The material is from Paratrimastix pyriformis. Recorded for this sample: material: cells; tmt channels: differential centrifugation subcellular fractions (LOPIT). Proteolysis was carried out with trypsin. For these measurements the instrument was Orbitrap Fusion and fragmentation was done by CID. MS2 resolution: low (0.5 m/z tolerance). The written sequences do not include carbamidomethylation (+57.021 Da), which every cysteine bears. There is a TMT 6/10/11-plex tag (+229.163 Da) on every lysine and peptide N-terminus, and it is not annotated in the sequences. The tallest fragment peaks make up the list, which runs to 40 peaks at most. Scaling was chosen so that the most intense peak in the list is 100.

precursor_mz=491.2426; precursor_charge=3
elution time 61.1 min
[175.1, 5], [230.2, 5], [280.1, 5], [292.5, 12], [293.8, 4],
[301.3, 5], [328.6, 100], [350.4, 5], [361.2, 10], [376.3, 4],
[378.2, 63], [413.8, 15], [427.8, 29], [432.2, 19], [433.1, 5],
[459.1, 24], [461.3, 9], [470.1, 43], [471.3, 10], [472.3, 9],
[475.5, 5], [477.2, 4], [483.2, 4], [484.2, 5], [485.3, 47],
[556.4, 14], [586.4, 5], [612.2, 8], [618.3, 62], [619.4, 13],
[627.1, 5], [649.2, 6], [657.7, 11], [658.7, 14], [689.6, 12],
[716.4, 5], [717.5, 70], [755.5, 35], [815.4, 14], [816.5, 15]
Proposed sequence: AMGPMHEQWR
Estimated confidence: 0.99
Elemental formula: C61[13C]4H99N18[15N]O16S2; Calculated monoisotopic mass: 1470.7063 Da; Precursor mass error: -0.2 ppm; Bonds covered: 7 of 9; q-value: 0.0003; Species: Paratrimastix pyriformis
Fragment ions:
y1 175.1
y2 361.2
y4 618.3
y5 755.5
y5²⁺ 378.2
y7³⁺ 328.6
b1 301.3
b2 432.2
b6²⁺ 427.8
b8²⁺ 556.4
b9²⁺ 649.2
a3 461.3
precursor-H2O³⁺ 485.3
b2 M+1 433.1
y4 M+1 619.4